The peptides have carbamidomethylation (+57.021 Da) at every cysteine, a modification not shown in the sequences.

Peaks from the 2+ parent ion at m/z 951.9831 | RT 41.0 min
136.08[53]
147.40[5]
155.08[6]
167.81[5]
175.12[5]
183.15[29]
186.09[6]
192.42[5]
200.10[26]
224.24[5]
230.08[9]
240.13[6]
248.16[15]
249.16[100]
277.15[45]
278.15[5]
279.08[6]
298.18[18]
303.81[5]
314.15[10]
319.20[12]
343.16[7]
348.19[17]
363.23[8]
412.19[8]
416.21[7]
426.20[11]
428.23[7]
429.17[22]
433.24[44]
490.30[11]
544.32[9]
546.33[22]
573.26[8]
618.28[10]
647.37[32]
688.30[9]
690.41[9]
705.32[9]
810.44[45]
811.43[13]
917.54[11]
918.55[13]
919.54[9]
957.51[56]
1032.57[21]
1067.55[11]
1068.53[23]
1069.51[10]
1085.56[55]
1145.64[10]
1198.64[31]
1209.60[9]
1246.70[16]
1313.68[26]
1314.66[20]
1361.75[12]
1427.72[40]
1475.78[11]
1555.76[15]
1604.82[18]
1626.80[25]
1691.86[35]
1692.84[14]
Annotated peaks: 248.16 (y2) | 319.20 (y3) | 433.24 (y4) | 546.33 (y5) | 647.37 (y6) | 810.44 (y7) | 957.51 (y8) | 1085.56 (y9) | 1198.64 (y10) | 1313.68 (y11) | 1427.72 (y12) | 1555.76 (y13) | 1626.80 (y14) | 277.15 (b2) | 348.19 (b3) | 705.32 (b6) | 416.21 (y4-NH3) | 1067.55 (y9-H2O) | 1068.53 (y9-NH3) | 573.26 (b5-NH3) | 688.30 (b6-NH3) | 249.16 (a2) | 186.09 (int(NA)) | 200.10 (int(AQ)) | 230.08 (int(ND)) | 314.15 (int(AQN)) | 343.16 (int(NDI)) | 412.19 (int(FYT)) | 429.17 (int(AQND)) | 136.08 (immonium Y)
Leading candidate: YIAQNDIQFYTINATK (confidence 0.99)
PTMs: none
Molecular formula: C87H131N21O27
Theoretical neutral mass: 1901.9523 Da
Matched intensity: 67%
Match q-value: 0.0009
Species: Pseudoramibacter alactolyticus
Observed mass: 1901.952 Da

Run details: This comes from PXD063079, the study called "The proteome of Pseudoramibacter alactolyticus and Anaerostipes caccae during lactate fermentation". Species listed for the study: Anaerostipes caccae and Pseudoramibacter alactolyticus. Conditions of this sample: material: cells; time: mid-exponential phase. Protease used: trypsin. The instrument was Q Exactive, and the fragmentation method was HCD.